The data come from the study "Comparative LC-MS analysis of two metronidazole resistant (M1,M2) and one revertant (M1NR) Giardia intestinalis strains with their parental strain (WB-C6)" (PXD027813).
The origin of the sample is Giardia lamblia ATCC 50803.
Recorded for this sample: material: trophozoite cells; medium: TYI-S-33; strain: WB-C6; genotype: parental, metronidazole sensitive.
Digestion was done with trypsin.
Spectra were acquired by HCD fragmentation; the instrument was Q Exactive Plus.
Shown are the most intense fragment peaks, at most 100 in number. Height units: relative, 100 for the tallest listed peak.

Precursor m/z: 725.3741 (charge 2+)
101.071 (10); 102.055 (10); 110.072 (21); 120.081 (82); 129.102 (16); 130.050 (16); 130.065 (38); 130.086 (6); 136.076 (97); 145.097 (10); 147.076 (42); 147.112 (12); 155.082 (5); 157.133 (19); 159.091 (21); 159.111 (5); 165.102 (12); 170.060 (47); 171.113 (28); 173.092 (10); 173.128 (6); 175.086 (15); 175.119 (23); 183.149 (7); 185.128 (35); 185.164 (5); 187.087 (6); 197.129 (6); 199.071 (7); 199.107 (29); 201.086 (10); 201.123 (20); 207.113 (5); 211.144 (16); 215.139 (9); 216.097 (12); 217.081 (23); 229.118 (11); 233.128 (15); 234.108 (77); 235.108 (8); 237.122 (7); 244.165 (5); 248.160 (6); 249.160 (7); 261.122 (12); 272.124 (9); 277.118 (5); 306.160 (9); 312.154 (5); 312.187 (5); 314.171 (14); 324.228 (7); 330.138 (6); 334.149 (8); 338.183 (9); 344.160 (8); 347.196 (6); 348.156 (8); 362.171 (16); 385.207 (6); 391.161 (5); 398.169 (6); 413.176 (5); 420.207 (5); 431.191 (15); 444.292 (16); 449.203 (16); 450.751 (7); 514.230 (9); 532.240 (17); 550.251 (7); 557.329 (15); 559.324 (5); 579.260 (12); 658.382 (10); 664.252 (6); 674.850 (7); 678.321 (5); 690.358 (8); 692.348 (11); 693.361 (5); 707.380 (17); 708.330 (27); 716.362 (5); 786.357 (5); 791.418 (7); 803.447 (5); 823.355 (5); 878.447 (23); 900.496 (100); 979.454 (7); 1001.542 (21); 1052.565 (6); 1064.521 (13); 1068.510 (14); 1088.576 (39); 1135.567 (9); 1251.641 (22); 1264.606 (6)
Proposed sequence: TPYSTPLMDAVVR
Est. probability: 0.99
Formula: C64H104N16O20S
Calculated monoisotopic mass: 1448.7334 Da
Mass error: +0.2 ppm
Intensity explained: 33%
Bond coverage: 10 of 12
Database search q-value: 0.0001
Protein: Ankyrin repeat protein 1 (GL50803_00113622, A8BKY7)
Protein's organism: Giardia intestinalis
Observed mass: 1448.734 Da
Order taken from the database: A10-V12
Explained peaks: 136.076 -> immonium Y, 171.113 -> a2+, 175.119 -> y1+, 199.107 -> b2+, 344.160 -> b3-H2O+, 348.156 -> int PYS, 362.171 -> b3+, 385.207 -> int DAVV, 431.191 -> b4-H2O+, 444.292 -> y4+, 449.203 -> b4+, 450.751 -> y8++, 532.240 -> b5-H2O+, 550.251 -> b5+, 559.324 -> y5+, 674.850 -> y12++, 690.358 -> y6+, 716.362 -> p-H2O++, 803.447 -> y7+, 900.496 -> y8+, 1001.542 -> y9+, 1088.576 -> y10+, 1251.641 -> y11+